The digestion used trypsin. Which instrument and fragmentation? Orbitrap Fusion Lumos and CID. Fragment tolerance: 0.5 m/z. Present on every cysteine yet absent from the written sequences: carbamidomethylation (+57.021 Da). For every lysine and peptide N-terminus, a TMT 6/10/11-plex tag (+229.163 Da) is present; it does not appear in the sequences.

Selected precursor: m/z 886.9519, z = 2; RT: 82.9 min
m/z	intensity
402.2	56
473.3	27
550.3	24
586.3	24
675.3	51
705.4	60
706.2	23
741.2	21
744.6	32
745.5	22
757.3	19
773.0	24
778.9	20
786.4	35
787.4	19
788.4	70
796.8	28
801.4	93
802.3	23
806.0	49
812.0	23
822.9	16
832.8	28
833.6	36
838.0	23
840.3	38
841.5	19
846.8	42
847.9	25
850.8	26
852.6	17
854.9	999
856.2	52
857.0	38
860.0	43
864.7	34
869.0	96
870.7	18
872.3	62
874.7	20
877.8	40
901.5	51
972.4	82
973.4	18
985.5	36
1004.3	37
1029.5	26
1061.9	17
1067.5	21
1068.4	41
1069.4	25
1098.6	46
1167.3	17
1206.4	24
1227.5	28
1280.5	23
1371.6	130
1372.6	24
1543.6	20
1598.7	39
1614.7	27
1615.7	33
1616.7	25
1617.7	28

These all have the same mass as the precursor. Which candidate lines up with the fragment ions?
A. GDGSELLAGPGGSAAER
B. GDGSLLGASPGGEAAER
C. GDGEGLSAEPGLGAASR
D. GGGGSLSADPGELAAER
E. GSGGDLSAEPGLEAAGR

Chosen: A (GDGSELLAGPGGSAAER).

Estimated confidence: 99%
Peak labels: 402.2 (b(2)), 675.3 (b(5)), 788.4 (b(6)), 801.4 (y(9)), 802.3 (y(9) iso1), 872.3 (y(10)), 901.5 (b(7)), 972.4 (b(8)), 973.4 (b(8) iso1), 985.5 (y(11)), 1029.5 (b(9)), 1227.5 (y(13)), 1371.6 (y(15)), 1372.6 (y(15) iso1), 1598.7 (b(16))